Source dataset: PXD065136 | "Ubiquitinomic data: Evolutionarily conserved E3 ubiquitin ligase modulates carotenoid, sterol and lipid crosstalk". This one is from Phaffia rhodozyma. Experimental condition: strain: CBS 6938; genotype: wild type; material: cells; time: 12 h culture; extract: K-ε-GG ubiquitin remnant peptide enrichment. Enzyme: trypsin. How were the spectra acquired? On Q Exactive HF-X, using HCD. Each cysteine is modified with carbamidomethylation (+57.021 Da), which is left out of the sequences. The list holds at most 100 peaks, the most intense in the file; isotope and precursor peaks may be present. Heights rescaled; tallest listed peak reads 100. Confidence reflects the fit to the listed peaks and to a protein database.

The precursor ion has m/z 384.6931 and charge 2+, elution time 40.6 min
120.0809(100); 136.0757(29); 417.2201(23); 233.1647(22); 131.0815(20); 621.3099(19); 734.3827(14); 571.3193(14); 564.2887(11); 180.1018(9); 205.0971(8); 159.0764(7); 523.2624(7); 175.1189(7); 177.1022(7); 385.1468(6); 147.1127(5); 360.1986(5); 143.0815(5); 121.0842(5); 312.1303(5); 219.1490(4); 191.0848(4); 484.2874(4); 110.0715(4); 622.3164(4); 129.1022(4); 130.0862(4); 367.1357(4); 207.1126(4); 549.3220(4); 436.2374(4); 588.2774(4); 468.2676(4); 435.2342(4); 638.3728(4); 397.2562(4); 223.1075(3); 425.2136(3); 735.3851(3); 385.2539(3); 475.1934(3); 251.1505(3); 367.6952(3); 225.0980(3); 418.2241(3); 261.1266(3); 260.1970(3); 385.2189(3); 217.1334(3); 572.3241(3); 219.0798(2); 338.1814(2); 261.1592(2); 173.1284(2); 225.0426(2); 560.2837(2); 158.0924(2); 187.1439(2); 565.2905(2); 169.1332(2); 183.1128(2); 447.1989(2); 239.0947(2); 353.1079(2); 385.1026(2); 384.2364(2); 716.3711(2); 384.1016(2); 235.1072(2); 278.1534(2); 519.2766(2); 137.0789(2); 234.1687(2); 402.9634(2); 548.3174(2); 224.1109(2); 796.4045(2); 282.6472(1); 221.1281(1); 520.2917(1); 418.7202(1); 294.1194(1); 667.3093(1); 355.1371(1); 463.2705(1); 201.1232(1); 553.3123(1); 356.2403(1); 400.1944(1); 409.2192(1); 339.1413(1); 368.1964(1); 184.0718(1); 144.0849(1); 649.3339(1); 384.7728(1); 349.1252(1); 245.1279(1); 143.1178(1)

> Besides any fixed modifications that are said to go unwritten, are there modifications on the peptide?
No, none.

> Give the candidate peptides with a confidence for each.
FGFGGAGR
Confidence: very high

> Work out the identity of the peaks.
| m/z | ion |
|---|---|
| 175.1189 | y1 |
| 360.1986 | y4 |
| 417.2201 | y5 |
| 564.2887 | y6 |
| 282.6472 | y6^2+ |
| 621.3099 | y7 |
| 205.0971 | b2 |
| 158.0924 | y1-NH3 |
| 400.1944 | y5-NH3 |
| 177.1022 | a2 |
| 120.0809 | Imm-F |
| 121.0842 | Imm-F iso1 |
| 418.2241 | y5 iso1 |
| 565.2905 | y6 iso1 |
| 622.3164 | y7 iso1 |

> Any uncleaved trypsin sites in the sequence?
None.

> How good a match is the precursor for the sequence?
The theoretical m/z is 384.6930, which gives an error of +0.2 ppm.

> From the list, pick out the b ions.
b2.

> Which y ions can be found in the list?
y1, y4, y5, y6 and y7.